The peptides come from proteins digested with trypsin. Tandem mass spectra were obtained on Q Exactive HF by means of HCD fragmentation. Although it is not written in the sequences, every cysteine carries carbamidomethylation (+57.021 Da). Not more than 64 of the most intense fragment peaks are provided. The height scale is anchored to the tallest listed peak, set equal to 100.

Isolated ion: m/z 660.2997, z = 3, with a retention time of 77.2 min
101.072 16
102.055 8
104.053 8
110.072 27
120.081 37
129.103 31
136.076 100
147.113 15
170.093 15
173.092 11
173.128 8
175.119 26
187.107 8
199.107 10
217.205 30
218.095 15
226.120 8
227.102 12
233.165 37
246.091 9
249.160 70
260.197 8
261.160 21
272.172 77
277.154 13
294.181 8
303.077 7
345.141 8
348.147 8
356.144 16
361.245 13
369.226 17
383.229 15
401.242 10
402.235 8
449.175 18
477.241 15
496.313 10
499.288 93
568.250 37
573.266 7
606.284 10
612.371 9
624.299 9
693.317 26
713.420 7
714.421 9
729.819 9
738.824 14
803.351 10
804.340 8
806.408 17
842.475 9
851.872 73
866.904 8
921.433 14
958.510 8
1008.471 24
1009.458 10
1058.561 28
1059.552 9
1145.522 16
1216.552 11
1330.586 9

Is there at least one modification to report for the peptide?
No modifications to list.

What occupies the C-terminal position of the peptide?
Arginine, written R.

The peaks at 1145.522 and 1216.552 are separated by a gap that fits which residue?
They sit 71.030 apart, and that matches alanine (A) (residue mass 71.037).

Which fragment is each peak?
175.12 = y1 +R; 477.24 = y4 +TSN; 606.28 = y5 +E; 693.32 = y6 +S; 806.41 = y7 +I; 921.43 = y8 +D; 1008.47 = y9 +S; 1145.52 = y10 +H; 573.27 = y10^2; 1216.55 = y11 +A; 738.82 = y13^2 +EM; 803.35 = y14^2 +E; 851.87 = y15^2 +P; 568.25 = y15^3; 277.15 = b2 +YL; 1330.59 = y12-17; 729.82 = y13-18^2; 249.16 = a2; 356.14 = internal PEE; 102.06 = E immonium; 104.05 = M immonium; 110.07 = H immonium; 136.08 = Y immonium

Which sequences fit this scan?
YLPEEMAHSDISETSNR
Estimated confidence: 99%